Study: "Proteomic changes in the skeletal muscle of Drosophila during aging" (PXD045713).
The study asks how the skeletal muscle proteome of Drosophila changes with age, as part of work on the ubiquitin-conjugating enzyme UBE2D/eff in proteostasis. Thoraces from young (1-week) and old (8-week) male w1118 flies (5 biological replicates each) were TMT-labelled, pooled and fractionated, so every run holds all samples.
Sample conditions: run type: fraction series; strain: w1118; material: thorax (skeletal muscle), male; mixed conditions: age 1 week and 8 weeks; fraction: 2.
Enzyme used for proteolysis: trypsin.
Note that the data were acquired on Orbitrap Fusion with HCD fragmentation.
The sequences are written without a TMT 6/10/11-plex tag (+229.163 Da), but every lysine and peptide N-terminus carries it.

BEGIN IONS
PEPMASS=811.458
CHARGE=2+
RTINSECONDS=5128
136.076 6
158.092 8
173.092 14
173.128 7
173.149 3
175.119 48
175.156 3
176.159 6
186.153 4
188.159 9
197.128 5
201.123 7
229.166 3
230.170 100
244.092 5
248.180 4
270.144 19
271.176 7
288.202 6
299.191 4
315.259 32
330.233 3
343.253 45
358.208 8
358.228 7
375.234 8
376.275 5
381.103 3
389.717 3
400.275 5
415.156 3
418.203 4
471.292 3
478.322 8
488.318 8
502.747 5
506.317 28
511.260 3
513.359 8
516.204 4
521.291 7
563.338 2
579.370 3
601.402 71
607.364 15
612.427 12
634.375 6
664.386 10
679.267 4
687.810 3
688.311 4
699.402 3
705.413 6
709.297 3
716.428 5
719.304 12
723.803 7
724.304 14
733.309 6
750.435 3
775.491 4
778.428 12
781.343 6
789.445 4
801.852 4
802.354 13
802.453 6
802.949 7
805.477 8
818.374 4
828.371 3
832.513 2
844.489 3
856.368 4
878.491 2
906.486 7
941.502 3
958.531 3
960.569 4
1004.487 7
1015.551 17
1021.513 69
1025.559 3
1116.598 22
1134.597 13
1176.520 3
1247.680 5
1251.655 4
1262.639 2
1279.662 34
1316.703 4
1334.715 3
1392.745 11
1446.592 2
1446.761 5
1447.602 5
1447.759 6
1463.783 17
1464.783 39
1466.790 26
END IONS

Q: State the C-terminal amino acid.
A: Arginine, R.

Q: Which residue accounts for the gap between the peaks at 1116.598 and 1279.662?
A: Here the gap is 163.064, a match for tyrosine (Y) with its residue mass of 163.063.

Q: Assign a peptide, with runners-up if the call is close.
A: LYTGNQDILSLR, 0.99

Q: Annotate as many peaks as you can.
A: 136.08 -> imm(Y), 158.09 -> y1-NH3, 173.13 -> LS-CO internal, 175.12 -> y1, 201.12 -> LS internal, 230.17 -> tag ion, 244.09 -> QD internal, 271.18 -> y2-NH3, 288.20 -> y2, 315.26 -> a1, 343.25 -> b1, 358.21 -> y3-NH3, 375.23 -> y3, 415.16 -> GNQD internal, 471.29 -> y4-NH3, 478.32 -> a2, 488.32 -> y4, 506.32 -> b2, 579.37 -> a3, 601.40 -> y5, 607.36 -> b3, 664.39 -> b4, 699.40 -> y6-NH3, 716.43 -> y6, 750.44 -> a5, 778.43 -> b5, 802.45 -> parent-H2O++, 802.95 -> parent-NH3++, 844.49 -> y7, 878.49 -> a6, 906.49 -> b6, 941.50 -> y8-NH3, 958.53 -> y8, 1004.49 -> b7-NH3, 1015.55 -> y9, 1021.51 -> b7, 1116.60 -> y10, 1134.60 -> b8, 1247.68 -> b9, 1262.64 -> y11-NH3, 1279.66 -> y11, 1316.70 -> b10-H2O, 1334.72 -> b10

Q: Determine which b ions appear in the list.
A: b1, b2, b3, b4, b5, b6, b7, b8, b9 and b10.

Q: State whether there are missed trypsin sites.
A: None present.

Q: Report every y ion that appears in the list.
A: y1, y2, y3, y4, y5, y6, y7, y8, y9, y10 and y11.